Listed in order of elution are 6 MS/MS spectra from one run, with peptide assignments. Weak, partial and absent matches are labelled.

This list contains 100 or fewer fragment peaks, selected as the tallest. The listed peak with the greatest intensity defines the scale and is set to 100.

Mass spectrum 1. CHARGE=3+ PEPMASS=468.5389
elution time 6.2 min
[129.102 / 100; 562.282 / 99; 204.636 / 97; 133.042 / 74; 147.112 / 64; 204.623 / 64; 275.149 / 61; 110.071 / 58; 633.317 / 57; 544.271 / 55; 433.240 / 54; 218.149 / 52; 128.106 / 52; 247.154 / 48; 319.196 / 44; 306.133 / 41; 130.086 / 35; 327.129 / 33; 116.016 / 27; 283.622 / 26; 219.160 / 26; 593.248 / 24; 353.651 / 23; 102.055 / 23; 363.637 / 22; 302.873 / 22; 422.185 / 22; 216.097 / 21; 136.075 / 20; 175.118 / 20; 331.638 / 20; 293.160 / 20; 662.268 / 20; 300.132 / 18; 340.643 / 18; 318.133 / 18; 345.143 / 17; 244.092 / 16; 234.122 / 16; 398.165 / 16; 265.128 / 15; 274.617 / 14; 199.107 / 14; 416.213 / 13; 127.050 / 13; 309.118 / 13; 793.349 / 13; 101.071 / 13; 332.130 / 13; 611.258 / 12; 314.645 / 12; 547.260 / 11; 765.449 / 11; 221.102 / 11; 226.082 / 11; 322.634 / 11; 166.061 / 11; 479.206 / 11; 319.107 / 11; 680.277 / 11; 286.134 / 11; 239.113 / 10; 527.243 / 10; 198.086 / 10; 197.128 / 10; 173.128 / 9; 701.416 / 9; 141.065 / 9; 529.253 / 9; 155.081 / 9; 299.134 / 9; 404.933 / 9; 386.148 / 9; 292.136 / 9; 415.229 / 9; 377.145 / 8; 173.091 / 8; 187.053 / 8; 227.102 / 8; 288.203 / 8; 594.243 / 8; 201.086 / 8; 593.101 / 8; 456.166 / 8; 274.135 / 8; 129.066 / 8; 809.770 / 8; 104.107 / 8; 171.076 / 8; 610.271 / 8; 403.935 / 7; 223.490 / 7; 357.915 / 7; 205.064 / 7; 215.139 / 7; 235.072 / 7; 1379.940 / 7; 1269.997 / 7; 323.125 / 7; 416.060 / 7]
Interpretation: [Acetyl]-IHM[Oxidation]GNC[Carbamidomethyl]AENTAK
Probability correct: 85%
Close rivals: -
Calculated mass: 1402.5969 Da | Explained intensity: 49%
Ion assignments: y1 at 147.112, y2 at 218.149, y3 at 319.196, y4 at 433.240, y5 at 562.282, y6 at 633.317, y7 at 793.349, b2 at 293.160, b5 at 611.258, b5++ at 306.133, b6++ at 386.148, y1-H2O at 129.102, y1-NH3 at 130.086, y4-H2O at 415.229, y4-NH3 at 416.213, y5-H2O at 544.271, b2-H2O at 275.149, b3-H2O at 422.185, b4-H2O at 479.206, b5-CH4SO at 547.260, b5-H2O at 593.248, b6-H2O++ at 377.145, a1 at 128.106, internal M[Oxidation]GN at 319.107, internal HM[Oxidation]GN at 456.166, immonium E at 102.055, immonium H at 110.071, immonium C(cam) at 133.042

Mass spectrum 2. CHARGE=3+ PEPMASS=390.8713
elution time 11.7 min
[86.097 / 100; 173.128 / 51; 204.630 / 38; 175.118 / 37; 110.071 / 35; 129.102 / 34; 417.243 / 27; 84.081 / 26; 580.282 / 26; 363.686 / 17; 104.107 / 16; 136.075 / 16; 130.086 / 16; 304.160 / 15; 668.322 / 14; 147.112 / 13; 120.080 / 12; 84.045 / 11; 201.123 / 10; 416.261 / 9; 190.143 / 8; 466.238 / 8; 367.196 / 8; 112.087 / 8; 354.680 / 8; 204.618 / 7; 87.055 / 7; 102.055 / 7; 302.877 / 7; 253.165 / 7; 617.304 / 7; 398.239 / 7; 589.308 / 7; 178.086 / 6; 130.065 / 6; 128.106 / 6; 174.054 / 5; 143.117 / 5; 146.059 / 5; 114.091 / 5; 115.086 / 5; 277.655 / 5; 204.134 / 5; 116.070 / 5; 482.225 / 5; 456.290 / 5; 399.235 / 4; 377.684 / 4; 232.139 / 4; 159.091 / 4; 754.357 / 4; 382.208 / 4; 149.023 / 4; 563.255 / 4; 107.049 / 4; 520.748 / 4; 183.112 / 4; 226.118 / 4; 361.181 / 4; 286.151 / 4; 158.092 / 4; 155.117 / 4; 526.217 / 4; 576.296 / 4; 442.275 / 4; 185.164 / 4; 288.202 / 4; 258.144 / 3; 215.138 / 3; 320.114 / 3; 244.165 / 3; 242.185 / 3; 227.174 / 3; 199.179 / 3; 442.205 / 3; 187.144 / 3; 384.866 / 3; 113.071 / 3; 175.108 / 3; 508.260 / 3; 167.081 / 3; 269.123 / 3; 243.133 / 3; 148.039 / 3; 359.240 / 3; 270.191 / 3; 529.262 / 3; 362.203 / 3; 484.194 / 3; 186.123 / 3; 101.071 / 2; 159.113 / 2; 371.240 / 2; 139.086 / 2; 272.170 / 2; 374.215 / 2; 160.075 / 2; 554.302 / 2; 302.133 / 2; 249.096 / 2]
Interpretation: LREW[Dioxidation]HLER
Probability correct: 90%
Close rivals: -
Calculated mass: 1169.5942 Da | Explained intensity: 37%
Ion assignments: y1 at 175.118, y2 at 304.160, y3 at 417.243, y4 at 554.302, y4++ at 277.655, y7++ at 529.262, b2 at 270.191, b3 at 399.235, b4 at 617.304, b5 at 754.357, b5++ at 377.684, y1-NH3 at 158.092, y2-H2O at 286.151, y6-H2O++ at 442.205, y7-NH3++ at 520.748, b2-NH3 at 253.165, b3-NH3 at 382.208, a3 at 371.240, a4 at 589.308, precursor-H2O+++ at 384.866, immonium E-H2O at 84.045, immonium L/I at 86.097, immonium E at 102.055, immonium H at 110.071, immonium R-NH3 at 112.087, immonium W at 159.091

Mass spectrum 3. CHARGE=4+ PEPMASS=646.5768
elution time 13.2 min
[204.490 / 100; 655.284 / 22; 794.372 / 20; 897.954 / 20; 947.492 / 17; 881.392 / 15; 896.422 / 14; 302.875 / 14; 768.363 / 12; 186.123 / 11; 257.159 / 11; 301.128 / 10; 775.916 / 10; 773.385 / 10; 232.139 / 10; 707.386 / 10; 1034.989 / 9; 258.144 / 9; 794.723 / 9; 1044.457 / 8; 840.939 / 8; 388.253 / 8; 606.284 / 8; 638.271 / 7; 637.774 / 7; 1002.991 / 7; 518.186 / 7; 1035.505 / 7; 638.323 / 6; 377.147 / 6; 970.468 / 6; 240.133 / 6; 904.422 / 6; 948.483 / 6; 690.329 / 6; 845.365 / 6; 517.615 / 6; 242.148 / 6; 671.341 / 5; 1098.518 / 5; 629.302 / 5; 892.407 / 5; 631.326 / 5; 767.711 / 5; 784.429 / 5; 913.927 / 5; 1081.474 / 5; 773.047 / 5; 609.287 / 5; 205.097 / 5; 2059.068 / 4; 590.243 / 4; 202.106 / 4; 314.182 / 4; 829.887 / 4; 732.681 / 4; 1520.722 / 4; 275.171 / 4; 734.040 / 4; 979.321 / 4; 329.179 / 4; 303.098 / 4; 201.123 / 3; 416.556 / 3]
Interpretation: GKQTM[Oxidation]QVDEHARPQTTLEQ[Deamidated]LQK
Probability correct: 45%
Close rivals: GKQTM[Oxidation]QVDEHARPQ[Deamidated]TTLEQLQK, probability 40%
Ion assignments, assuming the first: y2 at 275.171, y3 at 388.253, y12++ at 707.386, y13++ at 775.916, y13+++ at 517.615, y15++ at 897.954, y16++ at 947.492, b2 at 186.123, b3 at 314.182, b6 at 690.329, b8 at 904.422, b19++ at 1098.518, b19+++ at 732.681, y2-H2O at 257.159, y2-NH3 at 258.144, y17-NH3++ at 1002.991, internal QTM[Oxidation] at 377.147

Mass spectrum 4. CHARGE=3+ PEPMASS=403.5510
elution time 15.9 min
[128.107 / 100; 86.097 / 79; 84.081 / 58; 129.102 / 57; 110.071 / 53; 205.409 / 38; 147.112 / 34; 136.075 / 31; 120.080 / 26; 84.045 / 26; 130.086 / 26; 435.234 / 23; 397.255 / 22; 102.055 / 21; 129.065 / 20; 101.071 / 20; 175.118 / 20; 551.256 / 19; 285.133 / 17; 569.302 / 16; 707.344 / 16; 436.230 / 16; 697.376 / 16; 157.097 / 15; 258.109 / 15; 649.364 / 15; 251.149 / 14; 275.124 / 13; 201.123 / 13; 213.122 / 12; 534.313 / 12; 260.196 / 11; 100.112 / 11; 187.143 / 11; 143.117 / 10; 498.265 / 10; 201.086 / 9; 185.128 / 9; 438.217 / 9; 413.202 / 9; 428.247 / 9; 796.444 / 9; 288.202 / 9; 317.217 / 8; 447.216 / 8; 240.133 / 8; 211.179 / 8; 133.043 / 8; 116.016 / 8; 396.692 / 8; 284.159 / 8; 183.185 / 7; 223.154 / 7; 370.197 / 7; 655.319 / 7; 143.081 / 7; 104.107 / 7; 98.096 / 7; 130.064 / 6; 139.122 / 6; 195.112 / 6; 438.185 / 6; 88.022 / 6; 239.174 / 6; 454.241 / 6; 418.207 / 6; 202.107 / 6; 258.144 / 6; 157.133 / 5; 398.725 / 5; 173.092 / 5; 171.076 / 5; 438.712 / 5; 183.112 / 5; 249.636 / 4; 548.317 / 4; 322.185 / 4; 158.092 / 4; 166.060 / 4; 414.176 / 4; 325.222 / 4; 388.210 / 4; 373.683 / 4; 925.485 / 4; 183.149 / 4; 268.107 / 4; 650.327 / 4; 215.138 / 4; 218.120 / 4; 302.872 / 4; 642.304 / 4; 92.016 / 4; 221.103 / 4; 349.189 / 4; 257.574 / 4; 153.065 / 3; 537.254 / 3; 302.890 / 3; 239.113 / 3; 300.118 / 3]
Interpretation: [Acetyl]-IGAEVYHHLK
Probability correct: 85%
Close rivals: -
Calculated mass: 1207.6350 Da | Explained intensity: 50%
Ion assignments: y1 at 147.112, y2 at 260.196, y3 at 397.255, y4 at 534.313, y5 at 697.376, y5++ at 349.189, y6 at 796.444, y6++ at 398.725, y7 at 925.485, b2 at 213.122, b3 at 284.159, b4 at 413.202, y1-H2O at 129.102, y1-NH3 at 130.086, y7-H2O++ at 454.241, b2-H2O at 195.112, a1 at 128.107, a2 at 185.128, internal GAE at 258.109, internal HHL at 388.210, internal YHH at 438.185, internal VYHH at 537.254, immonium E-H2O at 84.045, immonium K-NH3 at 84.081, immonium L/I at 86.097, immonium E at 102.055, immonium H at 110.071, immonium Y at 136.075

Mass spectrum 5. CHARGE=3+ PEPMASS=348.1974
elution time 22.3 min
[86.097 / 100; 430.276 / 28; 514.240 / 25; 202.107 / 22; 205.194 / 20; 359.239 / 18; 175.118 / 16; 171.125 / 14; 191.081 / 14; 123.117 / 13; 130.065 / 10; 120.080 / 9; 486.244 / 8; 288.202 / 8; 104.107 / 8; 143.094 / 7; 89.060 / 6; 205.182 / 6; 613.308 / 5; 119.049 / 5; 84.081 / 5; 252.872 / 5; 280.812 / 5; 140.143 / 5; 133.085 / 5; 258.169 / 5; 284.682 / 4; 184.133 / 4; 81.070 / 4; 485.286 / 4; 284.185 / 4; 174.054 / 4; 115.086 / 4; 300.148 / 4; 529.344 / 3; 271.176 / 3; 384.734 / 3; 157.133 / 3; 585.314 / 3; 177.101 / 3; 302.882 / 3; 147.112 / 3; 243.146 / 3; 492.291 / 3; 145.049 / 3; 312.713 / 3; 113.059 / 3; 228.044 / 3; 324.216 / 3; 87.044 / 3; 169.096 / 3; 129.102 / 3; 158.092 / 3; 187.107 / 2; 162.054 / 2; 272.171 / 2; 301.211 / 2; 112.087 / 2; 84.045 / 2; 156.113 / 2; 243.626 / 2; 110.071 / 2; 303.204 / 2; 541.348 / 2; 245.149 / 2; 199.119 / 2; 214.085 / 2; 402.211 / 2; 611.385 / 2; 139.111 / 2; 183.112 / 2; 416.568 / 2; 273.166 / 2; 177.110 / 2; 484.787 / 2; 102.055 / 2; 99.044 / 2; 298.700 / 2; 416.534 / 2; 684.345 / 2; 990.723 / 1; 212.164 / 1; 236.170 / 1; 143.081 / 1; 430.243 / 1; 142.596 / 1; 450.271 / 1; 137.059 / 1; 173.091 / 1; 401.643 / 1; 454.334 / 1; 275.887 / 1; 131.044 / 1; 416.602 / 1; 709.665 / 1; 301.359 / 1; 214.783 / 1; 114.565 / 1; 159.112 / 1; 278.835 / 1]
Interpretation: [Acetyl]-RWEVAALR
Probability correct: 85%
Close rivals: -
Calculated mass: 1041.5720 Da | Explained intensity: 46%
Ion assignments: y1 at 175.118, y2 at 288.202, y3 at 359.239, y4 at 430.276, y5 at 529.344, b1 at 199.119, b3 at 514.240, b4 at 613.308, b5 at 684.345, y1-NH3 at 158.092, y2-NH3 at 271.176, a1 at 171.125, a3 at 486.244, a4 at 585.314, internal AA-CO at 115.086, internal AA at 143.081, immonium E-H2O at 84.045, immonium L/I at 86.097, immonium E at 102.055, immonium R-NH3 at 112.087

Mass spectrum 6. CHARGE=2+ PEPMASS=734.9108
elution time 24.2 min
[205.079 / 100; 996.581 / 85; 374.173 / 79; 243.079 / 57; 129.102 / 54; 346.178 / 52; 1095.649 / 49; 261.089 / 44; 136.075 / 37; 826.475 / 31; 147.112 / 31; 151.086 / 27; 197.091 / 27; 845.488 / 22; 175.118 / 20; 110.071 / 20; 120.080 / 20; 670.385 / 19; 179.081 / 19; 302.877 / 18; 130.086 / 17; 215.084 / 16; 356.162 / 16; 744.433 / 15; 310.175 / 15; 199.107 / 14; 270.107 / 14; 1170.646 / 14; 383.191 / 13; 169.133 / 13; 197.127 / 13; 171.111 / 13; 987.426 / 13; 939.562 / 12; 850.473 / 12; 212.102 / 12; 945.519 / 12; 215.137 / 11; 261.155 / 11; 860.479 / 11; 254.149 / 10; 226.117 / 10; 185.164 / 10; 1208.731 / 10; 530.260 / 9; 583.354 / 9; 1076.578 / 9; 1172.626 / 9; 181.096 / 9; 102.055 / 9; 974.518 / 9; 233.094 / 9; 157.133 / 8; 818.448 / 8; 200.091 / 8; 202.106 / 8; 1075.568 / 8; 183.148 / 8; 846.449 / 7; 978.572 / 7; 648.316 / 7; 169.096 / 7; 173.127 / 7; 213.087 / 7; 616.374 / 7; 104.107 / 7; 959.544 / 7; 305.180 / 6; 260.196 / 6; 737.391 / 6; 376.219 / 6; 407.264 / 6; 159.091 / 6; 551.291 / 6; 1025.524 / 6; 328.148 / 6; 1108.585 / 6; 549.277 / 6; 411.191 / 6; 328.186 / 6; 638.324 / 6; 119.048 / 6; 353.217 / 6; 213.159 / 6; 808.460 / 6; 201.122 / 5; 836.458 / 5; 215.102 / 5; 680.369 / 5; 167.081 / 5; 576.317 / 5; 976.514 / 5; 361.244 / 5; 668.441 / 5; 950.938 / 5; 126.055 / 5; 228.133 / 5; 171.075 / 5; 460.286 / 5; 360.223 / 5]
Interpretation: [Acetyl]-M[Oxidation]ALVGLGVSHSVLK
Probability correct: 85%
Close rivals: -
Calculated mass: 1467.8119 Da | Explained intensity: 45%
Ion assignments: y1 at 147.112, y2 at 260.196, y5 at 583.354, y6 at 670.385, y8 at 826.475, y9 at 939.562, y10 at 996.581, y11 at 1095.649, y12 at 1208.731, b2 at 261.089, b3 at 374.173, b5 at 530.260, y1-H2O at 129.102, y1-NH3 at 130.086, y8-H2O at 808.460, y10-H2O at 978.572, b2-CH4SO at 197.091, b2-H2O at 243.079, b3-CH4SO at 310.175, b3-H2O at 356.162, a2 at 233.094, a3 at 346.178, internal GLG at 228.133, immonium H at 110.071

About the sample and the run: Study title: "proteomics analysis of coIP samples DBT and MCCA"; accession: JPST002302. The sample analysed here came from Mus musculus. Recorded for this sample: genotype: wild type; treatment: anti-MCCA antibody pull-down. The peptides result from digestion with trypsin. Spectra from Q Exactive, fragmentation method HCD.